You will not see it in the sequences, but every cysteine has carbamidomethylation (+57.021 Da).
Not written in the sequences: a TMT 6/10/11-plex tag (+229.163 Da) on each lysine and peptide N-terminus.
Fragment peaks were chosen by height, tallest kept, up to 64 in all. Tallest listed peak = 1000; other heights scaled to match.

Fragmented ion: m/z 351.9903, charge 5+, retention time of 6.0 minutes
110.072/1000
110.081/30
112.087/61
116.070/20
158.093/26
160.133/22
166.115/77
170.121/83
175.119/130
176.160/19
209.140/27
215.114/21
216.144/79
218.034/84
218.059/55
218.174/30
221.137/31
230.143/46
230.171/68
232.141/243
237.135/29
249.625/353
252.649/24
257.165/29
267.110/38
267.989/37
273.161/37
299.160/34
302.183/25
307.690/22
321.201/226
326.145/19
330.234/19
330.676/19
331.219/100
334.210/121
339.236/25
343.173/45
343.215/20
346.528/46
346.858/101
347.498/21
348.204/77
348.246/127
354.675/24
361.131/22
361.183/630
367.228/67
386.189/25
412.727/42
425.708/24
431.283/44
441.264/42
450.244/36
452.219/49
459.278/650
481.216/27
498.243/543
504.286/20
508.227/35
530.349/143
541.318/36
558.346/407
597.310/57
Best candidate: HHVLHDQDVDRR
Confidence: confident
PTMs: only the fixed ones
Chemical formula: C71[13C]4H119N26[15N]O22
Calculated monoisotopic mass: 1754.9128 Da
Error: +1.3 ppm
Protein's organism: Rattus norvegicus
Precursor neutral mass: 1754.915 Da
Stretches of unproven order: D6-Q7, V9-D10
Peak annotations: immonium H at 110.072, immonium R-NH3 at 112.087, y1-NH3 at 158.093, y2(2+) at 166.115, y1 at 175.119, y3-NH3(2+) at 215.114, intact tag at 230.171, b2(2+) at 252.649, y4(2+) at 273.161, b3(2+) at 302.183, y5(2+) at 330.676, y2 at 331.219, a1 at 339.236, y8(3+) at 347.498, b1 at 367.228, y6-NH3(2+) at 386.189, y7(2+) at 452.219, b2 at 504.286, b8-H2O(2+) at 597.310

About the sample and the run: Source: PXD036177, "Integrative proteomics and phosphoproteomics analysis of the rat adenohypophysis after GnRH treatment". Taxon: Rattus norvegicus. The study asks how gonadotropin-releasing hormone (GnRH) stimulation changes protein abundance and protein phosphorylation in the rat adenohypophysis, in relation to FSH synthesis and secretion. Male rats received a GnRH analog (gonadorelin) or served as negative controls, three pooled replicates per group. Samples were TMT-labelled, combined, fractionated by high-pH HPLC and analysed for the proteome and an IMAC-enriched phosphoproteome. The sample: material: adenohypophysis; multiplexed conditions: negative control and GnRH (gonadorelin) treated. The enzyme used for digestion was trypsin. Fragment spectra were generated by HCD and measured on Q Exactive HF.